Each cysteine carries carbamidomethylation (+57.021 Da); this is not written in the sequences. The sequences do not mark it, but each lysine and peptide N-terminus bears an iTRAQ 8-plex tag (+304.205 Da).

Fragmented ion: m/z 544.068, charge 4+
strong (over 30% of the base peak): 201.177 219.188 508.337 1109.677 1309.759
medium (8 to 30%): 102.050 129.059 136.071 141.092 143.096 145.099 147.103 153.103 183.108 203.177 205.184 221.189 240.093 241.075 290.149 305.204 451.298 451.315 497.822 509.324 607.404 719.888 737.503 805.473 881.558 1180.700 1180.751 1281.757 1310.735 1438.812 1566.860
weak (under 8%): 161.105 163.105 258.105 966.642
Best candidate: KGSLDAEEQVGK [0.99]
Modified residues: only the fixed ones
Chemical formula: C73[13C]21H161N24[15N]3O30
Backbone bonds with an ion: 10 of 11
Protein: Uncharacterized protein (Ahy_B10g105056, A0A444X716)
Location: 107-118
Organism: Arachis hypogaea
Precursor neutral mass: 2172.243 Da
Residues whose order the peaks leave open: G2-S3
Fragment ions:
- 508.337: y2
- 1109.677: b5
- 1309.759: b7
- 1180.700: b6
- 1438.812: b8
- 607.404: y3
- 737.503: b1
- 451.315: y1
- 1566.860: b9
- 881.558: b3
- 1281.757: a7
- 719.888: b8++
- 497.822: b4++
- 258.105: int EQ

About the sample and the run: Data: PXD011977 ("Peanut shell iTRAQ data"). The sample is from Arachis hypogaea. Sample details: run type: fraction series; material: shell; extract: high-pH reversed-phase peptide fraction; itraq channels: mixed treatment conditions. Protease: trypsin. Spectra from TripleTOF 5600.